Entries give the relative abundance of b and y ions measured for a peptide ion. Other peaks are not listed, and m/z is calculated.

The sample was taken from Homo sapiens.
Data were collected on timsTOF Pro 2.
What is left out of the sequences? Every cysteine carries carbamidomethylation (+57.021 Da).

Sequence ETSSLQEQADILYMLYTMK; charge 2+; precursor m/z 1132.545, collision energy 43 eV
405.162 36 b4
518.246 95 b5
542.264 85 y4
655.348 100 y5
775.347 61 b7
786.389 49 y6
903.405 61 b8
949.452 92 y7
974.443 68 b9
1062.536 41 y8
1290.647 56 y10
1478.701 12 b13
1609.741 12 b14

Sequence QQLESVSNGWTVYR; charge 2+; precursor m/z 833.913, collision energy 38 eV
257.124 38 b2
338.182 65 y2
370.208 32 b3
437.251 59 y3
538.298 20 y4
685.352 50 b6
724.378 75 y5
772.384 57 b7
781.399 50 y6
982.474 100 y8
1081.542 36 y9
1168.575 39 y10
1297.617 65 y11
1329.643 33 b12
1410.701 71 y12
1492.707 30 b13

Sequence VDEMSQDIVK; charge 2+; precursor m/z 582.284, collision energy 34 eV
246.181 66 y2
344.145 8 b3
359.265 70 y3
474.292 53 y4
602.351 37 y5
689.383 82 y6
805.303 48 b7
820.423 58 y7
949.466 31 y8
1064.493 100 y9

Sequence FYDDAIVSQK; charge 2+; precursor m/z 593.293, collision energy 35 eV
275.171 24 y2
311.139 41 b2
362.203 85 y3
426.166 40 b3
461.272 60 y4
541.193 30 b4
574.356 74 y5
612.230 33 b5
645.393 100 y6
725.314 17 b6
760.420 32 y7
875.447 59 y8
1038.510 55 y9

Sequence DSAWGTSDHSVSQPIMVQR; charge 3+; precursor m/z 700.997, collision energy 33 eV
274.103 37 b3
303.178 32 y2
372.215 23 y6 2+
402.246 24 y3
436.245 49 y7 2+
460.183 40 b4
517.204 28 b5
533.286 47 y4
572.239 46 b11 2+
618.252 23 b6
641.340 39 y11 2+
646.370 27 y5
679.784 43 b13 2+
698.854 46 y12 2+
742.370 33 y13 2+
743.423 100 y6
792.894 23 y14 2+
821.404 56 y15 2+
871.482 11 y7
914.444 36 y16 2+
949.963 22 y17 2+
957.370 26 b9
958.514 30 y8
1044.402 32 b10
1057.582 59 y9
1143.470 5 b11
1144.614 56 y10
1230.502 36 b12
1358.561 10 b13
1396.700 5 y12

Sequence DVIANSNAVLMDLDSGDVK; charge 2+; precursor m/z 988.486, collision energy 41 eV
328.187 82 b3
399.224 100 b4
600.299 77 b6
620.289 43 y6
848.400 80 y8
884.447 52 b9
1128.572 49 b11

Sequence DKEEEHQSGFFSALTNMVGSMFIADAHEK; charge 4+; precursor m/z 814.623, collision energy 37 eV
413.214 72 y3
594.252 100 b10 2+
631.257 26 b5
667.786 93 b11 2+
670.315 63 y6
746.821 19 b13 2+
783.400 30 y7
853.886 43 b15 2+
910.908 51 b16 2+
917.945 51 y17 2+
930.468 43 y8
1025.962 40 b18 2+
1034.995 53 y19 2+
1061.508 24 y9
1148.541 35 y10
1205.562 36 y11
1421.597 39 b12

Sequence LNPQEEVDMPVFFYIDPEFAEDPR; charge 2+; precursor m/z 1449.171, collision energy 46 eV
272.172 97 y2
387.199 100 y3
810.399 42 b7
925.426 13 b8
960.442 51 y8
1075.469 15 y9
1546.725 39 b13

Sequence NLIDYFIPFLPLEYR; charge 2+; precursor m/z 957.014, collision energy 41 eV
228.134 93 b2
341.218 100 b3
456.245 65 b4
619.309 12 b5
677.362 38 y5
766.377 64 b6
1034.567 58 y8
1147.651 52 y9

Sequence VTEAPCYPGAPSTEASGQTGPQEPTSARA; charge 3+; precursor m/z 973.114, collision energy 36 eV
246.156 63 y2
330.166 71 b3
401.203 100 b4
404.225 49 y4
478.743 43 y9 2+
505.273 37 y5
507.254 53 y10 2+
557.778 51 y11 2+
602.326 73 y6
621.807 75 y12 2+
650.318 68 y13 2+
658.286 41 b6
693.834 81 y14 2+
729.353 53 y15 2+
731.368 41 y7
821.350 62 b7
859.427 31 y8
887.914 43 y18 2+
918.403 31 b8
936.440 55 y19 2+
956.480 44 y9
975.424 21 b9
1000.469 38 y21 2+
1013.501 15 y10
1046.461 31 b10
1048.996 85 y22 2+
1114.549 55 y11
1130.527 33 y23 2+
1143.514 35 b11
1242.607 21 y12
1259.069 43 y25 2+
1386.661 21 y14
1457.698 13 y15

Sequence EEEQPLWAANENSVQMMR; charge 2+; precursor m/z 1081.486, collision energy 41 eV
306.159 69 y2
388.135 76 b3
437.200 51 y3
516.194 72 b4
565.258 79 y4
613.246 55 b5
664.327 31 y5
726.330 42 b6
751.359 47 y6
865.402 62 y7
912.410 55 b7
983.447 100 b8
1054.484 38 b9
1108.487 42 y9
1168.527 20 b10
1179.525 44 y10
1250.562 51 y11
1436.641 48 y12
1597.713 54 b14
1646.778 25 y14